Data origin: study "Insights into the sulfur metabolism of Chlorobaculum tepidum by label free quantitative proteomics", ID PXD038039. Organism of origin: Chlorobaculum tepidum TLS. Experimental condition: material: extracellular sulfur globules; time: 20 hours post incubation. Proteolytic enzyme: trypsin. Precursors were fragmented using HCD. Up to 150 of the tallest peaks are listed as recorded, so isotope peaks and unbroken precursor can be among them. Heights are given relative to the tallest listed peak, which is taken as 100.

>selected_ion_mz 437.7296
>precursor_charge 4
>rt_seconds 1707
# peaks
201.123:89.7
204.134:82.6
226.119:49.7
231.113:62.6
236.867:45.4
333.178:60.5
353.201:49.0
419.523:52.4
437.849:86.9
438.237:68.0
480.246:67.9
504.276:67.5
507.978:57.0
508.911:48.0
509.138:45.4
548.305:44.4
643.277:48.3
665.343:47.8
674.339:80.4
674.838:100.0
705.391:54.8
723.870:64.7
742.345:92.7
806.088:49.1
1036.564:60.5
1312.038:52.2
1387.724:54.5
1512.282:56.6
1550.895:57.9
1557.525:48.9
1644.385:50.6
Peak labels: 201.123 (b2), 204.134 (y2), 333.178 (y3), 353.201 (y6 2+), 480.246 (y4), 674.339 (y12 2+), 674.838 (y12 2+ iso1), 705.391 (y6), 723.870 (y13 2+)
Likeliest peptide: LSTVANRDGEPKFEGK
P(correct): 90%
Molecular formula: C75H122N22O26; Error: -0.4 ppm; Share of listed intensity explained: 34%; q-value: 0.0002; Protein: Translation initiation factor IF-3 (infC, Q8KAM9); Protein positions: 154-169; Species: Chlorobaculum tepidum; Measured neutral mass: 1746.889 Da